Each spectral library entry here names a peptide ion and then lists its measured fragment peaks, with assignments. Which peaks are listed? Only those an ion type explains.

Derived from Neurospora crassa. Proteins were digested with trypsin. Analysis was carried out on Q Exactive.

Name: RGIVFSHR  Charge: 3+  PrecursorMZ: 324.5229
110.072 (7451) <imm. H>; 112.088 (1032) <imm. R-NH3>; 120.081 (10000) <imm. F>;
156.593 (538) <y2²⁺>; 157.109 (701) <y1-H2O>; 158.093 (1147) <y1-NH3>;
175.120 (8521) <y1>; 197.104 (762) <b2-NH3>; 214.132 (1182) <b2>;
225.100 (1324) <SH internal>; 295.152 (553) <y2-NH3>; 299.220 (6138) <a3>;
312.178 (1072) <y2>; 327.215 (5952) <b3>; 382.183 (535) <y3-NH3>;
398.288 (4233) <a4>; 399.211 (4172) <y3>; 426.284 (2966) <b4>;
546.279 (2325) <y4>
Certainty: 99%